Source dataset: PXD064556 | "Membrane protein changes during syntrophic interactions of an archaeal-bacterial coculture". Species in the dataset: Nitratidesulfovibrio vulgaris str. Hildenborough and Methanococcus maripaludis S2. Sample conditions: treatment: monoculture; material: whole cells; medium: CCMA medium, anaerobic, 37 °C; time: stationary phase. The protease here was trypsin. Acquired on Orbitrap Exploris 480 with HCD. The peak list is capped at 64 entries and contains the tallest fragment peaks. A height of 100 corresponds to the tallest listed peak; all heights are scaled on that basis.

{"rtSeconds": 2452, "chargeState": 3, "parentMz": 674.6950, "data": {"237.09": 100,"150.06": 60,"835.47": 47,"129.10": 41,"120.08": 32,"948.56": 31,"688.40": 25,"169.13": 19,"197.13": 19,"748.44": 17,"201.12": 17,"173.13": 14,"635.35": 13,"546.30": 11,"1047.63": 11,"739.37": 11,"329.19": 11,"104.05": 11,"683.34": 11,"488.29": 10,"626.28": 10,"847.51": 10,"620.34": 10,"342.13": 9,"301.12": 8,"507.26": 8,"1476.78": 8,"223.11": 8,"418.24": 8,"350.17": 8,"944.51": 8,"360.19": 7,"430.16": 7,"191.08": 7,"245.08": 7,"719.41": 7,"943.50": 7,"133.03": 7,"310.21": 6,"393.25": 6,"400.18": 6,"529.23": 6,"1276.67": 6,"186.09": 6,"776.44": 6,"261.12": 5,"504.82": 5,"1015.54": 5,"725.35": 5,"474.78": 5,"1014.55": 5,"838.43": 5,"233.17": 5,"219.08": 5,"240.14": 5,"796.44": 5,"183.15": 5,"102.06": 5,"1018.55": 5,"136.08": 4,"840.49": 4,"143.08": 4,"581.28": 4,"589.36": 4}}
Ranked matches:
- TVKPYVFIVGQDEPVISM (99%)
Elemental formula: C94H148N20O27S; Backbone bonds with an ion: 9 of 17; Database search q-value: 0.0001; Protein match: Small ribosomal subunit protein eS4 (rps4e, P62428); Taxon: Methanococcus maripaludis; Measured neutral mass: 2021.063 Da; Order not shown by the fragments: T1-V2, K3-V6, G10-E13, P14-V15
Matched peaks: 237.09 [y2]; 150.06 [y1]; 835.47 [b7]; 120.08 [F immonium]; 948.56 [b8]; 688.40 [b6]; 169.13 [internal PV-28]; 197.13 [internal PV]; 201.12 [b2]; 173.13 [a2]; 546.30 [y5]; 1047.63 [b9]; 104.05 [M immonium]; 488.29 [internal VKPY]; 620.34 [internal PYVFI]; 342.13 [internal DEP]; 301.12 [internal GQD]; 507.26 [internal PYVF]; 1476.78 [b13]; 418.24 [b7^2]; 350.17 [y3]; 430.16 [internal GQDE]; 245.08 [internal DE]; 719.41 [internal PYVFIV]; 310.21 [internal PVI]; 400.18 [internal VGQD]; 186.09 [internal GQ]; 261.12 [internal PY]; 474.78 [b8^2]; 219.08 [y2-18]; 102.06 [E immonium]; 136.08 [Y immonium]